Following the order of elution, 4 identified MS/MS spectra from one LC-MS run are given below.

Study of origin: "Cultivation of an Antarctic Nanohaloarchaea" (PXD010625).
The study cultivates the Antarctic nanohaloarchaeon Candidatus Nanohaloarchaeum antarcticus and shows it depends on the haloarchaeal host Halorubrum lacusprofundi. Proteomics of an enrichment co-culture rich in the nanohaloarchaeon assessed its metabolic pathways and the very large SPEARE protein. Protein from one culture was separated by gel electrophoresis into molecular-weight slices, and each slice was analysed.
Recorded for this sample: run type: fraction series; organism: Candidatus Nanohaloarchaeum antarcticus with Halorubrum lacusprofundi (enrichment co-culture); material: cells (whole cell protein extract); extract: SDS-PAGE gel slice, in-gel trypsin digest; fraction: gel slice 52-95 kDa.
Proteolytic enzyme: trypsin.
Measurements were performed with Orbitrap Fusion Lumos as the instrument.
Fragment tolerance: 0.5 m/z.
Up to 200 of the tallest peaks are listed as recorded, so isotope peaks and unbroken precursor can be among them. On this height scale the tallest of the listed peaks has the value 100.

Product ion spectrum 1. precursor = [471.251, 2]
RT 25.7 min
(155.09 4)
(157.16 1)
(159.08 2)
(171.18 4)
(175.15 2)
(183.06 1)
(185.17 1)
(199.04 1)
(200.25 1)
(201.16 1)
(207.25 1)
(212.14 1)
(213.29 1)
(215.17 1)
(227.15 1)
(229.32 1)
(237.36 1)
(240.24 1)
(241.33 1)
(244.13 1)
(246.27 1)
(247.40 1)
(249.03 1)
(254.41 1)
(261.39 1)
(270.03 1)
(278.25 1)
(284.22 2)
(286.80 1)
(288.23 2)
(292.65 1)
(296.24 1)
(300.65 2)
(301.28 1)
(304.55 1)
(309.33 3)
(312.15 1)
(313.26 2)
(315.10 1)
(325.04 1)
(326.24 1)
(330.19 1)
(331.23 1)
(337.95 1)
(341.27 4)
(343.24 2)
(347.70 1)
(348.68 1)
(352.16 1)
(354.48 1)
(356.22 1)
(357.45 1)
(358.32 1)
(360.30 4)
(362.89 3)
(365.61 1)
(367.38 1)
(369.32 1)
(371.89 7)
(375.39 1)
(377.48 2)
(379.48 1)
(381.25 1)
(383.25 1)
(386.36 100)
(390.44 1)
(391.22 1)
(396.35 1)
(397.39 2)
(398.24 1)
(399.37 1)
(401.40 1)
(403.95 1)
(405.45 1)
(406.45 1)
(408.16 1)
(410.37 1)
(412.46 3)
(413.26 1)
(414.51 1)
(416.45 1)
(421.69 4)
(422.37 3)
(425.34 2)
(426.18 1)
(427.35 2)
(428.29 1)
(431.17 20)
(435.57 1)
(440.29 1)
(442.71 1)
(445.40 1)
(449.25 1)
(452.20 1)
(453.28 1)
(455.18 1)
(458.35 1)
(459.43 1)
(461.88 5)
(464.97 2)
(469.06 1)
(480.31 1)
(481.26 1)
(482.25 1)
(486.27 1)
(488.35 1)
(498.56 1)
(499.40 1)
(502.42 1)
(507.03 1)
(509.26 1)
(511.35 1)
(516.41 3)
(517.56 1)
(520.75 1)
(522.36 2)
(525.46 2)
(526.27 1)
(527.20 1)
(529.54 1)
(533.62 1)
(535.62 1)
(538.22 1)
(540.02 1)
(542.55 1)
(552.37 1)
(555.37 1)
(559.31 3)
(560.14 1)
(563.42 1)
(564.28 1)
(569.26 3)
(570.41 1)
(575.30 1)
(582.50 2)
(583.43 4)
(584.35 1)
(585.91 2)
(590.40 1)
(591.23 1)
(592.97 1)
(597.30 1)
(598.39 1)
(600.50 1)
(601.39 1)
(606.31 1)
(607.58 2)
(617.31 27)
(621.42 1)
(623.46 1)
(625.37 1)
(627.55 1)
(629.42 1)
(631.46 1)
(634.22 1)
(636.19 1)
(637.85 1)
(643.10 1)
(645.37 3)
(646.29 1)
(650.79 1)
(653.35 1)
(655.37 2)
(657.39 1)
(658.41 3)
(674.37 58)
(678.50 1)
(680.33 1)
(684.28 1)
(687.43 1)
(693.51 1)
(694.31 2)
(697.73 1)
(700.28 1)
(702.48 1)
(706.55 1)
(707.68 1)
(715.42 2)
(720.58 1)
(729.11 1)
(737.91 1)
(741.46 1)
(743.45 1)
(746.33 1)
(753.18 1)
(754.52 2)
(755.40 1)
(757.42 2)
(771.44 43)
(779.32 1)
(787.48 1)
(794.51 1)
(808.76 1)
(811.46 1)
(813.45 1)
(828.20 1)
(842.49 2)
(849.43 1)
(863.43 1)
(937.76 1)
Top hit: VAPGWANAR
Estimated confidence: 99%
Could also be: none in contention
Bond coverage: 7 of 8
What each peak is:
159.08	imm. W
171.18	b2
175.15	y1
309.33	y5²⁺
343.24	y3-NH3
360.30	y3
386.36	y7²⁺
421.69	y8²⁺
431.17	y4
617.31	y5
674.37	y6
771.44	y7

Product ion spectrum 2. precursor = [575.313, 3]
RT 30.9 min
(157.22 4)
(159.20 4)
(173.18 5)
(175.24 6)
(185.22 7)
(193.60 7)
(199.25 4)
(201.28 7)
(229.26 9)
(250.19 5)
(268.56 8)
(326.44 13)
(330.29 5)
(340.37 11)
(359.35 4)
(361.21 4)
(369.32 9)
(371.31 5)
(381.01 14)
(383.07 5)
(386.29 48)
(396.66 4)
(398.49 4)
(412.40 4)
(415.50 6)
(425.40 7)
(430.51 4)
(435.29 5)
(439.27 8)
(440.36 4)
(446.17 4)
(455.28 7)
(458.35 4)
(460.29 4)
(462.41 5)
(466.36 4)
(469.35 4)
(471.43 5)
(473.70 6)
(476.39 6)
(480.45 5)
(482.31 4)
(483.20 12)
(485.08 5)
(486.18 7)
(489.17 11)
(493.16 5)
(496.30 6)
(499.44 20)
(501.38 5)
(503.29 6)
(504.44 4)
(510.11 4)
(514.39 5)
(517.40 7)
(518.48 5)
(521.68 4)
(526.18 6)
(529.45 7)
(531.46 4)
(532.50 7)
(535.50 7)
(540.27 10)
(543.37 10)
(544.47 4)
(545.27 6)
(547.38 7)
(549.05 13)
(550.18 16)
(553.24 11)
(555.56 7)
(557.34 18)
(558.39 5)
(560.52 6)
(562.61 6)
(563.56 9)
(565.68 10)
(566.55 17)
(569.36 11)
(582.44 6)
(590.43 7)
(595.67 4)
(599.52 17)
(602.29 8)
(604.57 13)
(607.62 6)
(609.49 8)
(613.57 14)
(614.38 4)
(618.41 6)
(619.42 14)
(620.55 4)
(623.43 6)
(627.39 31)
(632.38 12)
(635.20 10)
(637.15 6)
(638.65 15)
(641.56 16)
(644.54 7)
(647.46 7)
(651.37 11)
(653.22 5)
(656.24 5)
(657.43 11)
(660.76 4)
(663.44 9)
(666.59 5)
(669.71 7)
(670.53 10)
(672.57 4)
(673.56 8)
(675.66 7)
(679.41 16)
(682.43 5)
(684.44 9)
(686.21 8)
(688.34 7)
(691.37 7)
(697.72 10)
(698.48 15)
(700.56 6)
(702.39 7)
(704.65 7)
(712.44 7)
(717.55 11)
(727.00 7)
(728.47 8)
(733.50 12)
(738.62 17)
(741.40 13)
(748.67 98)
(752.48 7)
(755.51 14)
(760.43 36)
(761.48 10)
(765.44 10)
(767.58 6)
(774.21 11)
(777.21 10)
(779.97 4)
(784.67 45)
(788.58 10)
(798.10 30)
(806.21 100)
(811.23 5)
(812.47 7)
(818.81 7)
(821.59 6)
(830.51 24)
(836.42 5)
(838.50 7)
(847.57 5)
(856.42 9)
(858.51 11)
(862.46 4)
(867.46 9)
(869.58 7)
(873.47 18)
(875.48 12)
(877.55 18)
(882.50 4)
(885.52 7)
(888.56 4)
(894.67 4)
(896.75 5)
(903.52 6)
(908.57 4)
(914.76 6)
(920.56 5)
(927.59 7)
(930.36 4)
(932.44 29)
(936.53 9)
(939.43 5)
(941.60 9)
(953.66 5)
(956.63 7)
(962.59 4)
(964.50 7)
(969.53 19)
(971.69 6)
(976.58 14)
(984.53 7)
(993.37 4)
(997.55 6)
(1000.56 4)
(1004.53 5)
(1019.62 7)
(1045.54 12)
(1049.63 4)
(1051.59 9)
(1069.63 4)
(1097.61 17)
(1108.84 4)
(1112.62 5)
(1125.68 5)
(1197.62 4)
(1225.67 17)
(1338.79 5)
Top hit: IDTLRPSWQQLPGGR
Estimated confidence: 99%
Could also be: none in contention
Bond coverage: 11 of 14
What each peak is:
159.20	imm. W
175.24	y1
229.26	b2
330.29	b3
386.29	y4
499.44	y5
563.56	y10²⁺
569.36	prec-H2O³⁺
599.52	b5
604.57	b10-H2O²⁺
613.57	b10²⁺
627.39	y6
641.56	y11²⁺
679.41	b6-NH3
748.67	y13²⁺
755.51	y7
765.44	b7-H2O
806.21	y14²⁺
941.60	y8
969.53	b8
1097.61	b9
1125.68	y10
1225.67	b10
1338.79	b11

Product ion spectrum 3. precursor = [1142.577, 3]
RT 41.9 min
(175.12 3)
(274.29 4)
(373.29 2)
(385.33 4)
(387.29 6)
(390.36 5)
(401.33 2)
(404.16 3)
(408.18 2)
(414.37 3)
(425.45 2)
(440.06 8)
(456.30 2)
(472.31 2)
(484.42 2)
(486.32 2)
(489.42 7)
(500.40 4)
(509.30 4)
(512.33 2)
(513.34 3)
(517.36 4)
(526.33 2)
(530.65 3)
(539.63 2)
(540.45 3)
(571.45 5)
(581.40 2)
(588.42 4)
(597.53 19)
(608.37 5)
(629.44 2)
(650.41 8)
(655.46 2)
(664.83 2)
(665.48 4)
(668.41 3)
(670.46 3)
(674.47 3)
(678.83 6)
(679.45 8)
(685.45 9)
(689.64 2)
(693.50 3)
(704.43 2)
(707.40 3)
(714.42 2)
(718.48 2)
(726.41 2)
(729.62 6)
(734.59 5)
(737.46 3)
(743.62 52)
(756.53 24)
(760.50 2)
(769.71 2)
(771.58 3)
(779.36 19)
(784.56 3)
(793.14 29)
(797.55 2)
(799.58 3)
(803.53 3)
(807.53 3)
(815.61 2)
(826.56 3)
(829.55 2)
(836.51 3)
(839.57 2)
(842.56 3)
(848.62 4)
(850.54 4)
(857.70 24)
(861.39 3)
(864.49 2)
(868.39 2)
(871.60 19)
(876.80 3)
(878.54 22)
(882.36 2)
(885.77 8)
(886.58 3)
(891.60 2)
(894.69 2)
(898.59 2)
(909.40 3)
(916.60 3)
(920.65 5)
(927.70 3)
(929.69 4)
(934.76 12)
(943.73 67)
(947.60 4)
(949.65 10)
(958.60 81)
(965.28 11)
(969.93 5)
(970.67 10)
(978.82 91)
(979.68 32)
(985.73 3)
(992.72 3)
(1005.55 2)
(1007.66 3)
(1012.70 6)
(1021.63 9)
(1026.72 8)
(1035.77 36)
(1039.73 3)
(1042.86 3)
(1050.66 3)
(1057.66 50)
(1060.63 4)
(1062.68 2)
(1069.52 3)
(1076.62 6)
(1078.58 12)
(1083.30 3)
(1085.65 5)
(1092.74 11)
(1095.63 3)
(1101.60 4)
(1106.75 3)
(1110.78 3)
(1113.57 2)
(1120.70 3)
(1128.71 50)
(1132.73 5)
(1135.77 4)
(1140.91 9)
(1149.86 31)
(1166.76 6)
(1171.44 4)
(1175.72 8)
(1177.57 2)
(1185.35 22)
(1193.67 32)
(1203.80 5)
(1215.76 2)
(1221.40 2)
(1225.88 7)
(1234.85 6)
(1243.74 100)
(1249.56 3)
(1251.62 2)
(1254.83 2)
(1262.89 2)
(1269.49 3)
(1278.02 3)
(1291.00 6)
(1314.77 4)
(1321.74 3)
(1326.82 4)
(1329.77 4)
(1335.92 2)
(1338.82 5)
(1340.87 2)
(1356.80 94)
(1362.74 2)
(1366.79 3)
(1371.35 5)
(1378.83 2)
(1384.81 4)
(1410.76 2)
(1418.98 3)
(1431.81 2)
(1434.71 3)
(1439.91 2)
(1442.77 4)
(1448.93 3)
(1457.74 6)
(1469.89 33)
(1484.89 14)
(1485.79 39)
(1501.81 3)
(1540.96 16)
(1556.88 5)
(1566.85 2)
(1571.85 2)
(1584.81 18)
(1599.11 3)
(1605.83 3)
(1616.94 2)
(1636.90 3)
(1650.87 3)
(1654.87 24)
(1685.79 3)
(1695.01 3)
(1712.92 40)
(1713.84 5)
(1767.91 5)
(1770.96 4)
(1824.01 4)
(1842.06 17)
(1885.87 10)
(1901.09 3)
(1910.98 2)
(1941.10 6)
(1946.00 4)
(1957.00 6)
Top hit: LRDAGHEVVTDYEVEGDALLDAVSDANALIVR
Estimated confidence: 99%
Could also be: none in contention
Bond coverage: 27 of 31
What each peak is:
175.12	y1
274.29	y2
385.33	b3
387.29	y3
456.30	b4
500.40	y4
513.34	b5
571.45	y5
597.53	b11²⁺
650.41	b6
685.45	y6
743.62	b13²⁺
756.53	y7
779.36	b7
793.14	b14²⁺
871.60	y8
878.54	b8
934.76	b17-H2O²⁺
943.73	b17²⁺
949.65	a9
958.60	y9
978.82	b18²⁺
1026.72	b19-H2O²⁺ or y20-H2O²⁺
1035.77	y20²⁺ or b19²⁺
1057.66	y10
1060.63	b10-H2O
1078.58	b10
1128.71	y11
1149.86	b21²⁺
1175.72	b11-H2O
1185.35	b22²⁺
1193.67	b11
1243.74	y12
1356.80	y13
1469.89	y14
1485.79	b13 or y28²⁺
1540.96	y15
1566.85	b14-H2O
1584.81	b14
1712.92	y17
1770.96	b16
1842.06	y18
1885.87	b17
1941.10	y19
1957.00	b18

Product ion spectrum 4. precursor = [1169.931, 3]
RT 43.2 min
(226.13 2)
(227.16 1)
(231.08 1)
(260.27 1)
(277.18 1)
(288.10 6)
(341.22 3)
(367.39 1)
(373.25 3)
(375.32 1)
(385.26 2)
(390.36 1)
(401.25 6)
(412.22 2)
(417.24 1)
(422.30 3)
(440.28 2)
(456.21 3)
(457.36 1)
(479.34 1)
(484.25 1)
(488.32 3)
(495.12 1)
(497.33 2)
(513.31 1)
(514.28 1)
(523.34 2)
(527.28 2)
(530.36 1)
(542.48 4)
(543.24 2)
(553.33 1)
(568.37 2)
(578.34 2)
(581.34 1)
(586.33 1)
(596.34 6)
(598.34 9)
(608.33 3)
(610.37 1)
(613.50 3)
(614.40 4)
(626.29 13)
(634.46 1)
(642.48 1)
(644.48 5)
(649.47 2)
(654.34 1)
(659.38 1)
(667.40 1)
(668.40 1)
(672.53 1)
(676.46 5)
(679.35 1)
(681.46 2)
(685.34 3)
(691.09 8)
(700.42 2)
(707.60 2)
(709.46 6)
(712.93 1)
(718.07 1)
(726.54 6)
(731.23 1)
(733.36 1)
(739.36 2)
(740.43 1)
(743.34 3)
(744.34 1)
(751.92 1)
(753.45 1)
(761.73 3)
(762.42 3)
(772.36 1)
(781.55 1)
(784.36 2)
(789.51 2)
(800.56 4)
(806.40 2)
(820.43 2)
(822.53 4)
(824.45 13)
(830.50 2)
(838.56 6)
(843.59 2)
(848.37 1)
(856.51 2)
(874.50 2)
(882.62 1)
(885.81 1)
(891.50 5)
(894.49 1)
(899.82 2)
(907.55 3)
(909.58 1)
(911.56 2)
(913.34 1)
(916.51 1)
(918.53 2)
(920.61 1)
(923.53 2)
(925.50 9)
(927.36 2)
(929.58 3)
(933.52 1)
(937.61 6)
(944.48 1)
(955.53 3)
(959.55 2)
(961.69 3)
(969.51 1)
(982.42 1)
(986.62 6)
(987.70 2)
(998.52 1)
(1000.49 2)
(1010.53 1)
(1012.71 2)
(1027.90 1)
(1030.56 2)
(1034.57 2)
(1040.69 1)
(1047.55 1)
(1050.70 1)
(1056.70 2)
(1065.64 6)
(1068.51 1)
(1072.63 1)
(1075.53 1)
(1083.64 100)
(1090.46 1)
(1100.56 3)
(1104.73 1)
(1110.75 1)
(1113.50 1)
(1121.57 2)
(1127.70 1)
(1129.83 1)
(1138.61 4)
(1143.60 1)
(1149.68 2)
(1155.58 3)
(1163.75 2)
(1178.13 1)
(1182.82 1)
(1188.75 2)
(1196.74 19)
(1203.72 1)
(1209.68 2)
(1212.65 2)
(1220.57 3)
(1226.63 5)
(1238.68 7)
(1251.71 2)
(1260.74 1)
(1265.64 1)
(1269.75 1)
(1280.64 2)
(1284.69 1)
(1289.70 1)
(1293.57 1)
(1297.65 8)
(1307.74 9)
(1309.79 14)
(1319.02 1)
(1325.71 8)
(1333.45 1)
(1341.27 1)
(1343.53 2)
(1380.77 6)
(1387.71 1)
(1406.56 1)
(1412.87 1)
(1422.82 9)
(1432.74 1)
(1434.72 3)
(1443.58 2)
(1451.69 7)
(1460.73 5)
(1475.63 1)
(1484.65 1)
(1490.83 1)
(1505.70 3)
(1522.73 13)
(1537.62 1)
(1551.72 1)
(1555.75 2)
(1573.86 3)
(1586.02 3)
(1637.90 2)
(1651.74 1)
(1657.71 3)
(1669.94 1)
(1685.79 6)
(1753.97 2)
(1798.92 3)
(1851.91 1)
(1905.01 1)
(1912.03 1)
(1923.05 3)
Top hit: DDGLPGAPVTSEVSPDNEAAYLLIPGEGVGVIDLK
Estimated confidence: 98%
Could also be: none in contention
Bond coverage: 17 of 34
What each peak is:
288.10	b3
373.25	a4
401.25	b4
488.32	y4
527.28	a6
542.48	y11²⁺
598.34	a7
608.33	b7-H2O
626.29	b7
644.48	y6
726.54	y7-NH3
800.56	y8
822.53	b9
923.53	b10
929.58	y9
986.62	y10
987.70	y10 13C
1065.64	y11-H2O
1083.64	y11
1196.74	y12
1220.57	b13-H2O
1238.68	b13
1297.65	a14
1307.74	b14-H2O
1309.79	y13
1325.71	b14
1422.82	y14
1586.02	y15
1923.05	b20